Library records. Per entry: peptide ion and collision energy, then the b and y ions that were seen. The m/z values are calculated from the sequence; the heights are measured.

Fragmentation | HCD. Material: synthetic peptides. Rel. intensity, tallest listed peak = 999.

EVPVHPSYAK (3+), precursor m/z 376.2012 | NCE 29
147.11 204 "y1" / 218.15 122 "y2" / 229.12 54 "b2" / 283.15 390 "y5^2" / 351.68 420 "y6^2" /
381.21 147 "y3" / 401.22 91 "y7^2" / 449.74 245 "y8^2" / 468.25 279 "y4" / 499.28 6 "y9^2" /
565.30 999 "y5" / 702.36 259 "y6" / 801.43 58 "y7"

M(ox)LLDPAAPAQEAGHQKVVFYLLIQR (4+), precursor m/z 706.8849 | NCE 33
175.12 137 "y1" / 261.13 638 "b2" / 303.18 97 "y2" / 374.21 520 "b3" / 416.26 192 "y3" /
489.24 339 "b4" / 529.35 368 "y4" / 586.29 48 "b5" / 639.90 26 "y10^2" / 642.43 268 "y5" /
657.33 89 "b6" / 699.72 256 "y18^3" / 723.40 96 "y19^3" / 728.36 286 "b7" / 728.37 286 "b20^3" /
772.46 54 "y12^2" / 779.43 262 "y21^3" / 800.97 67 "y13^2" / 805.49 286 "y6" / 817.78 39 "y22^3" /
825.42 19 "b8" / 836.49 130 "y14^2" / 841.45 43 "b23^3" / 901.01 133 "y15^2" / 952.56 392 "y7" /
965.04 127 "y16^2" / 1000.56 139 "y17^2" / 1049.08 999 "y18^2" / 1051.63 219 "y8" / 1084.60 185 "y19^2" /
1120.12 81 "y20^2" / 1150.70 154 "y9" / 1168.65 31 "y21^2" / 1278.79 60 "y10" / 1406.85 42 "y11" /
1600.93 20 "y13"

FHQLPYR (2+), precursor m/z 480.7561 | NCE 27
175.12 67 "y1" / 285.13 992 "b2" / 312.17 2 "b5^2" / 338.18 11 "y2" / 338.69 3 "y5^2" /
407.22 999 "y6^2" / 413.19 257 "b3" / 435.24 264 "y3" / 526.28 55 "b4" / 548.32 335 "y4" /
623.33 3 "b5" / 676.38 979 "y5" / 786.39 6 "b6" / 813.44 22 "y6"

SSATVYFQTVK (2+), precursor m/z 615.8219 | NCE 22
147.11 62 "y1" / 175.07 129 "b2" / 246.11 89 "b3" / 246.18 31 "y2" / 347.16 218 "b4" /
347.23 79 "y3" / 393.21 2 "y6^2" / 442.75 30 "y7^2" / 446.22 158 "b5" / 475.29 80 "y4" /
493.27 41 "y8^2" / 528.79 103 "y9^2" / 572.31 13 "y10^2" / 609.29 44 "b6" / 622.36 270 "y5" /
756.36 12 "b7" / 785.42 999 "y6" / 884.49 357 "y7" / 985.54 289 "y8" / 1056.57 138 "y9" /
1084.53 4 "b10" / 1143.60 5 "y10"

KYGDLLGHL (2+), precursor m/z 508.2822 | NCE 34
132.10 89 "y1" / 269.16 999 "y2" / 289.15 7 "b5^2" / 292.17 157 "b2" / 326.18 959 "y3" /
349.19 36 "b3" / 439.27 308 "y4" / 442.73 309 "b8^2" / 444.23 17 "y8^2" / 464.21 108 "b4" /
552.35 224 "y5" / 577.30 76 "b5" / 667.38 80 "y6" / 690.38 84 "b6" / 724.40 772 "y7" /
747.40 458 "b7" / 884.46 70 "b8" / 887.46 704 "y8"

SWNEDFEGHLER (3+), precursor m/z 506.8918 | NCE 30
175.12 271 "y1" / 274.12 803 "b2" / 277.66 87 "y4^2" / 304.16 231 "y2" / 306.17 175 "y5^2" /
370.69 106 "y6^2" / 388.16 19 "b3" / 417.25 334 "y3" / 444.22 365 "y7^2" / 501.74 433 "y8^2" /
554.30 216 "y4" / 566.26 366 "y9^2" / 611.33 999 "y5" / 623.28 994 "y10^2" / 740.37 689 "y6" /
887.44 535 "y7" / 1002.46 743 "y8" / 1131.51 67 "y9"

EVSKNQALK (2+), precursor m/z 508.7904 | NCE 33
147.11 999 "y1" / 260.20 284 "y2" / 394.73 157 "y7^2" / 573.34 184 "y5" / 788.46 410 "y7" /
870.47 247 "b8"

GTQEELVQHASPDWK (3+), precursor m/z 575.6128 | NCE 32
147.11 346 "y1" / 159.08 277 "b2" / 287.14 41 "b3" / 333.19 999 "y2" / 420.70 140 "y7^2" /
448.22 50 "y3" / 484.73 45 "y8^2" / 534.27 228 "y9^2" / 545.27 265 "y4" / 590.81 168 "y10^2" /
632.30 233 "y5" / 655.33 167 "y11^2" / 703.34 214 "y6" / 719.85 259 "y12^2" / 840.40 313 "y7" /
968.46 106 "y8" / 1022.49 41 "b9" / 1067.53 54 "y9" / 1180.56 48 "b11"